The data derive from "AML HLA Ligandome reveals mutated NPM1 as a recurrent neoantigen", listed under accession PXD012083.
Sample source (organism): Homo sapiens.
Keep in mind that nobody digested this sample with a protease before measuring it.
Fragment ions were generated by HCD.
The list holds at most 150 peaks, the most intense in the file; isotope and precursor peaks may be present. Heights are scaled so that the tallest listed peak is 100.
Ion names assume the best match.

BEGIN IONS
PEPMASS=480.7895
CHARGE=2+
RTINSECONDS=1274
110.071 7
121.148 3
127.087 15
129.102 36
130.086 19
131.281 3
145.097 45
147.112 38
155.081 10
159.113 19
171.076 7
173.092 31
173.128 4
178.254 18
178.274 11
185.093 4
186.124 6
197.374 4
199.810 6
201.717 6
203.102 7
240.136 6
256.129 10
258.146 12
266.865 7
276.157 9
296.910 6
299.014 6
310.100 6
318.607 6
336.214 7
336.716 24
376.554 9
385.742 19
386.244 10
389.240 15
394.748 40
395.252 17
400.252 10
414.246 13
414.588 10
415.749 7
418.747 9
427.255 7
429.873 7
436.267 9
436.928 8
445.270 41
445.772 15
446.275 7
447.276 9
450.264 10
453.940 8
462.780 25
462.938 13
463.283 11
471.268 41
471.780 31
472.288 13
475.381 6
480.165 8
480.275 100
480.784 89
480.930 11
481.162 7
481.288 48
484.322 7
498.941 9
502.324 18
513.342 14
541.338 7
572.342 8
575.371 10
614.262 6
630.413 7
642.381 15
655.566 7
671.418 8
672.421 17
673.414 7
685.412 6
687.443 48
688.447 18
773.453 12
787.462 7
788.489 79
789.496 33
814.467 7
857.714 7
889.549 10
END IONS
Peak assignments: 147.11: y1 +K, 276.16: y2 +E, 389.24: y3 +L, 502.32: y4 +I, 630.41: y5 +K, 687.44: y6 +G, 788.49: y7 +T, 394.75: y7^2, 889.55: y8 +T, 445.27: y8^2, 173.09: b2 +AT, 572.34: b6, 685.41: b7 +L, 814.47: b8 +E, 129.10: y1-H2O, 130.09: y1-NH3, 258.15: y2-H2O, 484.32: y4-H2O, 385.74: y7-H2O^2, 436.27: y8-H2O^2, 155.08: b2-H2O, 256.13: b3-H2O, 145.10: a2, 471.78: parent-H2O^2, 185.09: internal TT-H2O, 186.12: internal GK, 203.10: internal TT, 386.24: y7-H2O^2+i, 395.25: y7^2+i, 445.77: y8^2+i, 446.28: y8^2+2i, 688.45: y6+i, 789.50: y7+i
Putative IDs:
* ATTGKILEK (0.99)
Mods: none | Formula: C42H77N11O14 | Precursor error: -0.7 ppm | Cleavages seen: 8 of 8 | Organism: Homo sapiens | Measured neutral mass: 959.564 Da | Order taken from the database: none